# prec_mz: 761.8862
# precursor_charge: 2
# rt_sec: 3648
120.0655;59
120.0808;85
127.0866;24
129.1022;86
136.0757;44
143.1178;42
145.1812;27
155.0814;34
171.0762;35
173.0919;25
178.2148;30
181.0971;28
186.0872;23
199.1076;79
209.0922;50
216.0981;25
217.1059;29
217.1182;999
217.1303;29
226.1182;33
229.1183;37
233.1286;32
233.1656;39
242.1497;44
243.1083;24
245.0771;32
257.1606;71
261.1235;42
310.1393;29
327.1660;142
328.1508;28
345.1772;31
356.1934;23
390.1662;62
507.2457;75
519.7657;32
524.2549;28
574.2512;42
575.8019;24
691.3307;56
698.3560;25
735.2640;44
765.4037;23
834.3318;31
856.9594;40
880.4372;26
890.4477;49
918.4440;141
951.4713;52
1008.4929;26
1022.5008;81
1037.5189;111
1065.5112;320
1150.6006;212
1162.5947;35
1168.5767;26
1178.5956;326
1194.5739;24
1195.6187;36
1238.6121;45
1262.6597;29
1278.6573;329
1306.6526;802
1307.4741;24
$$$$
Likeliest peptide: GGGIAADRGYFIQPT
ID confidence: high
Chemical formula: C68H103N19O21 | Calculated mass: 1521.7576 Da | Mass error: +0.2 ppm | Explained intensity: 71% | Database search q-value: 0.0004 | Taxon: Homo sapiens
Labelled peaks: 217.1182 y2; 1306.6526 b13; 1278.6573 a13; 1178.5956 b12; 1065.5112 b11; 1150.6006 a12; 327.1660 y3-18; 918.4440 b10; 1037.5189 a11; 120.0808 Imm-F; 199.1076 y2-18; 120.0655 y1; 890.4477 a10; 1238.6121 y11; 242.1497 IQ internal; 136.0757 Imm-Y; 226.1182 QP internal; 345.1772 y3; 328.1508 y3-17; 698.3560 b8; 356.1934 b5

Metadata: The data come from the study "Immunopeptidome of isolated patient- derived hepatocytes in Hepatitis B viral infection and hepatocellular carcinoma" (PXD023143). The sample comes from Homo sapiens. The peptides were not produced by a protease digestion step. Instrument = Orbitrap Fusion Lumos; fragmentation = HCD.